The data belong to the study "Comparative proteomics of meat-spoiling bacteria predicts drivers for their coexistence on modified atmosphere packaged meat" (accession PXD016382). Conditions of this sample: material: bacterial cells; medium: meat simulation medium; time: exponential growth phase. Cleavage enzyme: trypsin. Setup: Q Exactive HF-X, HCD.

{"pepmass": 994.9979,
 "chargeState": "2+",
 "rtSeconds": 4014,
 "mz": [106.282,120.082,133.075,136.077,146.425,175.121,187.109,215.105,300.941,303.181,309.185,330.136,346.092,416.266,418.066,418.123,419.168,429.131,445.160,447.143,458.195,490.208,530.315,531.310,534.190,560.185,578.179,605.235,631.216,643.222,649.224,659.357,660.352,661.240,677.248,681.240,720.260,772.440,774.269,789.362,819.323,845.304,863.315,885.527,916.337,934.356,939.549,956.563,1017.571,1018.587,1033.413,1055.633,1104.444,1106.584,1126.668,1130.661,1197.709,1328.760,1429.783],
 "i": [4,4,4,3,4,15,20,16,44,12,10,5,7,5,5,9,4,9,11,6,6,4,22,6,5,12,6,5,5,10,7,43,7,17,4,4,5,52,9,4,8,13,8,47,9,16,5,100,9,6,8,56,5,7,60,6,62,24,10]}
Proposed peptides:
  DVDDDTMAAVALIENLQR: 99%
Modified residues: none
Molecular formula: C82H137N23O32S
Calculated mass: 1987.9521 Da
Precursor mass error: +14.7 ppm
From protein: Chromosome (Plasmid) partitioning protein ParB / Stage 0 sporulation protein J (C122C_0775, A0A9Q3SXN3)
Precursor neutral mass: 1987.981 Da
Residues whose order the peaks leave open: D1-V2
Peak annotations:
- y(1), 175.12
- a(2), 187.11
- b(2), 215.11
- y(2), 303.18
- b(3), 330.14
- internal-DDD, 346.09
- y(3), 416.27
- b(4), 445.16
- internal-DDDT, 447.14
- y(4), 530.32
- b(5), 560.19
- b(6)-H2O, 643.22
- y(5), 659.36
- b(6), 661.24
- y(6), 772.44
- b(7)-H2O, 774.27
- b(8)-H2O, 845.30
- b(8), 863.32
- y(7), 885.53
- b(9)-H2O, 916.34
- b(9), 934.36
- y(8), 956.56
- b(10), 1033.41
- y(9), 1055.63
- y(10), 1126.67
- y(11), 1197.71
- y(12), 1328.76
- y(13), 1429.78